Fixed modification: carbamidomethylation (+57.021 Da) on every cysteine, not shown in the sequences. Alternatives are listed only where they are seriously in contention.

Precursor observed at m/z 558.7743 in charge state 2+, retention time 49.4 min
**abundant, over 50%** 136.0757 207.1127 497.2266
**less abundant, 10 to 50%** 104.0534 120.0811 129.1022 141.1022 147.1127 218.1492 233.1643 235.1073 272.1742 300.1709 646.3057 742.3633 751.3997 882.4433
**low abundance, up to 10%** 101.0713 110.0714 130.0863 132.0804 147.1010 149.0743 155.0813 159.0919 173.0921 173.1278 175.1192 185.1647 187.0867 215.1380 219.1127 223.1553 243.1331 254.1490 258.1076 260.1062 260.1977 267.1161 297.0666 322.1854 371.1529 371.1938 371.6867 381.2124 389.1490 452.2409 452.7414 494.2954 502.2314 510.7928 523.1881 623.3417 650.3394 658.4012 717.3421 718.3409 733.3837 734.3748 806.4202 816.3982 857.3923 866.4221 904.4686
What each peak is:
  147.1127 y1
  218.1492 y2
  381.2124 y3
  494.2954 y4
  623.3417 y5
  751.3997 y6
  882.4433 y7
  235.1073 b2
  129.1022 y1-18
  130.0863 y1-17
  733.3837 y6-18
  734.3748 y6-17
  207.1127 a2
  371.1938 int. QEL
  389.1490 int. MQE
  502.2314 int. MQEL
  101.0713 imm Q
  104.0534 imm M
  136.0757 imm Y
Leading candidate: AYMQELYAK
ID confidence: near certain, 99%
Competing matches: n/a
Modified residues: none
Molecular formula: C51H77N11O15S
Calculated mass: 1115.5321 Da
Bonds covered: 7 of 8
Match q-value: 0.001
Neutral mass: 1115.534 Da
Residues the ladder does not order: A1-Y2

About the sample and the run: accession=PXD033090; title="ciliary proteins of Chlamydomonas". The sample derives from Chlamydomonas reinhardtii. Recorded for this sample: strain: 21gr (CC-1690, mt+); genotype: wild type; material: cilia. The sample was digested using trypsin. Acquisition: HCD on Q Exactive HF.